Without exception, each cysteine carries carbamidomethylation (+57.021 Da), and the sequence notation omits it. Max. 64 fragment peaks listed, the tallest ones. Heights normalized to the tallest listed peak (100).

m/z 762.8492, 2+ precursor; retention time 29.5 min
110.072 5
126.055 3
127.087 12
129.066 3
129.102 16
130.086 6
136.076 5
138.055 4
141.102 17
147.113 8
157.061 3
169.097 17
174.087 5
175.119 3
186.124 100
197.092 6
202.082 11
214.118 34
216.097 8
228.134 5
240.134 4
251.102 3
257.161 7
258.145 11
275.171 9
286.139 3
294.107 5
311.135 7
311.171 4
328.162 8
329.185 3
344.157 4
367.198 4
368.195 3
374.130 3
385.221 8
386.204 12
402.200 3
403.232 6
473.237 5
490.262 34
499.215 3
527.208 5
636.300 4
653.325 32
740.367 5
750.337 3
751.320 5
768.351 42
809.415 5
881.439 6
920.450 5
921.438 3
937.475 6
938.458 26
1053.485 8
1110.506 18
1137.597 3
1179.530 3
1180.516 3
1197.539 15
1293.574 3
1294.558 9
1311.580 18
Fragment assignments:
147.113  y1 +K
275.171  y2 +Q
403.232  y3 +Q
490.262  y4 +S
653.325  y5 +Y
768.351  y6 +D
881.439  y7 +I
938.458  y8 +G
1053.485  y9 +D
1110.506  y10 +G
1197.539  y11 +S
1311.580  y12 +N
214.118  b2 +NV
328.162  b3 +N
129.102  y1-H2O
130.086  y1-NH3
257.161  y2-H2O
258.145  y2-NH3
385.221  y3-H2O
386.204  y3-NH3
473.237  y4-NH3
636.300  y5-NH3
750.337  y6-H2O
751.320  y6-NH3
920.450  y8-H2O
921.438  y8-NH3
1179.530  y11-H2O
1180.516  y11-NH3
1293.574  y12-H2O
1294.558  y12-NH3
197.092  b2-NH3
311.135  b3-NH3
186.124  a2
174.087  int(NS-CO)
202.082  int(NS)
216.097  int(SQ)
251.102  int(YS)
286.139  int(DGI)
344.157  int(SQQ)
374.130  int(NSGD)
136.076  imm(Y)
Best hit: NVNSGDGIDYSQQK
Probability correct: 99%
PTMs: none
Formula: C62H97N19O26
Monoisotopic mass: 1523.6852 Da
Intensity explained: 81%
Source protein: Parkin coregulated (JEQ12_018997, A0A836A4R0)
Location: 152-165
Observed mass: 1523.684 Da

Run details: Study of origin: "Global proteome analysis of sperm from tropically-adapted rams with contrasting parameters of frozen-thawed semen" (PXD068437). The specimen is from Ovis aries. Sample conditions: strain: hair sheep. Enzyme used for proteolysis: trypsin. Acquisition instrument: Q Exactive Plus.